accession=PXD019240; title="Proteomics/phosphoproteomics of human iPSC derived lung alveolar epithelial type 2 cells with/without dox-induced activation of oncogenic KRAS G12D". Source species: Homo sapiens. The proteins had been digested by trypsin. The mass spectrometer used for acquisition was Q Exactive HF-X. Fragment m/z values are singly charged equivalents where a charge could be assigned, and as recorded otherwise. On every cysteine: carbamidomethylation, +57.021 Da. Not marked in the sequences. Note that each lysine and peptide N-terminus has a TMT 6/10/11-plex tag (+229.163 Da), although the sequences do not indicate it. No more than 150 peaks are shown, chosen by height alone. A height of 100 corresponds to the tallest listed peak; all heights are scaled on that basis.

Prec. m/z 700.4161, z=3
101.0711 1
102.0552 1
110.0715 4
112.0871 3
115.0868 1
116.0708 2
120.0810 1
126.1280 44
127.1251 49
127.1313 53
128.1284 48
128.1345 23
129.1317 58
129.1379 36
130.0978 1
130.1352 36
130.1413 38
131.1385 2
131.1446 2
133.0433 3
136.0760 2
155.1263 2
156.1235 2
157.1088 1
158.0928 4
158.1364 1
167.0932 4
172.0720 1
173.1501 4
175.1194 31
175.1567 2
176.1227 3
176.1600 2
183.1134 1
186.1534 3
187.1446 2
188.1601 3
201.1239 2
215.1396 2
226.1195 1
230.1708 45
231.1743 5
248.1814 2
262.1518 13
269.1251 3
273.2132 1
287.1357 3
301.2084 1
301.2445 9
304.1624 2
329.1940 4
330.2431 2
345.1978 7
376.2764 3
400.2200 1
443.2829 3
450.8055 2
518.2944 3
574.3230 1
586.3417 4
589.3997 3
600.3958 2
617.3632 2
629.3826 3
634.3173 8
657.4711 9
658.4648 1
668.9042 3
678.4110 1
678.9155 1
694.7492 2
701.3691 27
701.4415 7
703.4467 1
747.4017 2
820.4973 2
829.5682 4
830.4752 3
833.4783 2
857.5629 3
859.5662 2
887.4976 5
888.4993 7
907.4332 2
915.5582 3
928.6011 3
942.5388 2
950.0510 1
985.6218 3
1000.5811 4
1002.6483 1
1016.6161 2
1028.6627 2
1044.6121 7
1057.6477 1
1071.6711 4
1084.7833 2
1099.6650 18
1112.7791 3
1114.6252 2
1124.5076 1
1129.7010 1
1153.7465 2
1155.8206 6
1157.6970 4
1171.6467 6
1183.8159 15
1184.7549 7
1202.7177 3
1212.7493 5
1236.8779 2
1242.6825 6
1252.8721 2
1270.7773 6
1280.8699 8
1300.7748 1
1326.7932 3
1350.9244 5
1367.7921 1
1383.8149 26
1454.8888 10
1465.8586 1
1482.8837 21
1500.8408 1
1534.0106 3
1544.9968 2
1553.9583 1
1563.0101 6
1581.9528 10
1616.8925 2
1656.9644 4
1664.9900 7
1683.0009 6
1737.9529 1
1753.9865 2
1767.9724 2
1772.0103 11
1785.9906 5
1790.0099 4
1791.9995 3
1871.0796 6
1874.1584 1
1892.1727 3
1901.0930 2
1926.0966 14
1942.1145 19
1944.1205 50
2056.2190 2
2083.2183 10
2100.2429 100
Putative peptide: VNGKAGNLGGGVVTIER (99%)
Molecular formula: C85[13C]8H161N25[15N]2O27
Theoretical neutral mass: 2098.2264 Da
Error: +0.0 ppm
Bond coverage: 14 of 16
Species: Homo sapiens
Measured neutral mass: 2098.226 Da
Peaks accounted for:
mz,ion
102.0552,imm. E
112.0871,imm. R-NH3
126.1280,tag reporter
127.1251,tag reporter
127.1313,tag reporter
128.1284,tag reporter
128.1345,tag reporter
129.1317,tag reporter
129.1379,tag reporter
130.1352,tag reporter
130.1413,tag reporter
131.1385,tag reporter
131.1446,tag reporter
157.1088,y1-H2O
158.0928,y1-NH3
172.0720,internal GGG
175.1194,y1
176.1227,y1 isotope
230.1708,cleaved tag
231.1743,cleaved tag isotope
287.1357,y2-NH3
301.2445,a1
304.1624,y2
400.2200,y3-NH3
443.2829,b2
518.2944,y4
617.3632,y5
694.7492,parent-NH3^3
829.5682,a4
830.4752,y8
857.5629,b4
887.4976,y9
928.6011,b5
985.6218,b6
1000.5811,y10
1071.6711,a7
1099.6650,b7
1114.6252,y11
1171.6467,y12
1184.7549,a8
1212.7493,b8
1242.6825,y13
1326.7932,b10
1383.8149,b11
1454.8888,a12
1465.8586,b12-NH3
1482.8837,b12
1553.9583,a13
1581.9528,b13
1656.9644,y15
1664.9900,b14-H2O
1683.0009,b14
1753.9865,y16-NH3